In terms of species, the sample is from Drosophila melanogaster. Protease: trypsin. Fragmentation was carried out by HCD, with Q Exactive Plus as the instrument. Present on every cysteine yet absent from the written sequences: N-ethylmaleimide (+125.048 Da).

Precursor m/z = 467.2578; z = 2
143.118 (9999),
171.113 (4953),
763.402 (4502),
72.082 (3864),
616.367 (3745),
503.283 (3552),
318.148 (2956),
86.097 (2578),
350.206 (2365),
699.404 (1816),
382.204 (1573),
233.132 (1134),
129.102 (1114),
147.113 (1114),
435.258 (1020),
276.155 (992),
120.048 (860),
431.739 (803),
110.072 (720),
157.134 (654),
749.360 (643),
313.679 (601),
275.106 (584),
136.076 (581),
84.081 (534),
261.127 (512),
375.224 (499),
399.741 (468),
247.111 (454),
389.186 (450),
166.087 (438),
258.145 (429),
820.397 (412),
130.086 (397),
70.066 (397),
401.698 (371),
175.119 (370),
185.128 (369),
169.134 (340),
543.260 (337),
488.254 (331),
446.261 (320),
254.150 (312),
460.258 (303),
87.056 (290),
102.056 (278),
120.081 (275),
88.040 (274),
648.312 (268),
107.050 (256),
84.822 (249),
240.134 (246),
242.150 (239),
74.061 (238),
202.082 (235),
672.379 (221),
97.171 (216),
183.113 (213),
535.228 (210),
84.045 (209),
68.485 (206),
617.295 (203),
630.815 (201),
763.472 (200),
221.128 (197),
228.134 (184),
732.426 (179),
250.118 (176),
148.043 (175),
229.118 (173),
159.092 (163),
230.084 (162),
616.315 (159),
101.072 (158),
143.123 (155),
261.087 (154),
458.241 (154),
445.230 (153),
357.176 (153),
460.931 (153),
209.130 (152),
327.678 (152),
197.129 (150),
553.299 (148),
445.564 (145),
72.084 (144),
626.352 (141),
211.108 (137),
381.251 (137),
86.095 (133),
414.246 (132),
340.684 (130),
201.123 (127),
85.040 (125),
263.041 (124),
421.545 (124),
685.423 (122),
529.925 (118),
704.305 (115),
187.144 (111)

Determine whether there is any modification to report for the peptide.
Yes. Reportable: oxidation on M3.

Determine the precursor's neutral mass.
932.501 Da, found by subtracting 1.00728 from the m/z and multiplying the difference by 2.

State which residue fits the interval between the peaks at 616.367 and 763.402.
The gap equals 147.035 and corresponds to methionine (M) with oxidation, which has a residue mass of 147.035.

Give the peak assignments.
mz,ion
147.113,y1 +K
276.155,y2 +E
375.224,y3 +V
446.261,y4 +A
503.283,y5 +G
616.367,y6 +I
763.402,y7 +M[+15.9949]
382.204,y7++
431.739,y8++ +V
171.113,b2 +AV
318.148,b3 +M[+15.9949]
488.254,b5 +IG
129.102,y1-H2O
130.086,y1-NH3
258.145,y2-H2O
699.404,y7-CH4SO
350.206,y7-CH4SO++
399.741,y8-CH4SO++
254.150,b3-CH4SO
143.118,a2
460.258,a5
435.258,precursor-CH4SO++
201.123,int. VE-CO
211.108,int. VE-H2O
228.134,int. GAV
229.118,int. VE
233.132,int. M[+15.9949]I-CO
242.150,int. IGA
247.111,int. VM[+15.9949]
261.127,int. M[+15.9949]I
357.176,int. GAVE
389.186,int. M[+15.9949]IGA
72.082,imm. V
84.045,imm. E-H2O
84.081,imm. K-NH3
86.097,imm. L/I
102.056,imm. E

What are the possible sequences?
AVM[+15.9949]IGAVEK (prob. 0.99)

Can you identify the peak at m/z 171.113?
Ion b2 is the peak at m/z 171.113: the first 2 residues (AV), charge 1+.